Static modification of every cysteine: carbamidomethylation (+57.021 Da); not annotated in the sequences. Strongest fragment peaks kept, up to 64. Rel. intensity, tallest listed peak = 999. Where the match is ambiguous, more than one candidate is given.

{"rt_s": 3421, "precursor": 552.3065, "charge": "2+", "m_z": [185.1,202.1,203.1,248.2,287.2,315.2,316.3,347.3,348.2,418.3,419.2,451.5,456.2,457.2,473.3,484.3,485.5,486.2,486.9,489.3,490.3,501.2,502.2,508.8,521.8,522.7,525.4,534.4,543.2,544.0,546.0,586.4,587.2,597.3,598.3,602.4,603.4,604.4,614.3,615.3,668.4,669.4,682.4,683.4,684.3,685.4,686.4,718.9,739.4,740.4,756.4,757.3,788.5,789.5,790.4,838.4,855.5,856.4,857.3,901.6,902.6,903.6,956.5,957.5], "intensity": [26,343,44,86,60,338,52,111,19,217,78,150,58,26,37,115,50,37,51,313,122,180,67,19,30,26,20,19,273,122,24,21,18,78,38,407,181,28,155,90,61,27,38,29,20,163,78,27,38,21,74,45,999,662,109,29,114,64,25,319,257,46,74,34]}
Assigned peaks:
248.2: y2
347.3: y3
418.3: y4
489.3: y5
602.4: y6
788.5: y7
901.6: y8
451.5: y8(2+)
203.1: b2
502.2: b4
686.4: b6
856.4: b8
957.5: b9
185.1: b2-H2O
484.3: b4-H2O
597.3: b5-H2O
668.4: b6-H2O
739.4: b7-H2O
838.4: b8-H2O
543.2: precursor-H2O(2+)
419.2: y4 M+1
490.3: y5 M+1
603.4: y6 M+1
789.5: y7 M+1
857.3: b8 M+1
ID: SN[Deamidated]IWLAAVTK
P(correct): 85%
Could also be: another sequence or form [15%]
PTMs: deamidation on N2; Chemical formula: C51H82N12O15; Share of listed intensity explained: 61%; Backbone bonds with an ion: 8 of 9; Precursor neutral mass: 1102.598 Da

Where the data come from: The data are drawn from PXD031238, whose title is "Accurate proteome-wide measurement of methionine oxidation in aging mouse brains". Species: Mus musculus. Sample details: strain: C57BL/6; material: brain cortex. Digest: trypsin. Peptides were fragmented with CID and the spectra were recorded on Orbitrap Fusion Lumos. MS2 resolution: low (0.5 m/z tolerance).